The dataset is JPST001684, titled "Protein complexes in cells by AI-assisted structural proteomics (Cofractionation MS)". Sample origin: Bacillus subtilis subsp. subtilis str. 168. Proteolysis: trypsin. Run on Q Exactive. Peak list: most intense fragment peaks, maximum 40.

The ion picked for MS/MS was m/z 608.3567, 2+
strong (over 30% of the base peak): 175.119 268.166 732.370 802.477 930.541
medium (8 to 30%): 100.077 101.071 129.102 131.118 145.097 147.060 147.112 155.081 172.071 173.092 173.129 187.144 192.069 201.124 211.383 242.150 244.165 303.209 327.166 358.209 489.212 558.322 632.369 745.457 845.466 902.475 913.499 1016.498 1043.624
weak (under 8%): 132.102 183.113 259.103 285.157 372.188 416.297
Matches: {"ATLQGLSELKR": "firm"}
Theoretical neutral mass: 1214.6983 Da
Mass error: +0.5 ppm
Explained intensity: 56%
Protein match: Small ribosomal subunit protein uS5 (rpsE, P21467)
Order not shown by the fragments: A1-T2, S7-E8
Interpreted peaks:
imm(Q) 101.071
a2 145.097
b2-18 155.081
b2 173.092
int. LS-28 173.129
y1 175.119
int. LS-18 183.113
int. LS 201.124
int. LQ 242.150
b3-18 268.166
y3 416.297
y5 632.369
y6 745.457
y7 802.477
b9 913.499
y8 930.541
y9 1043.624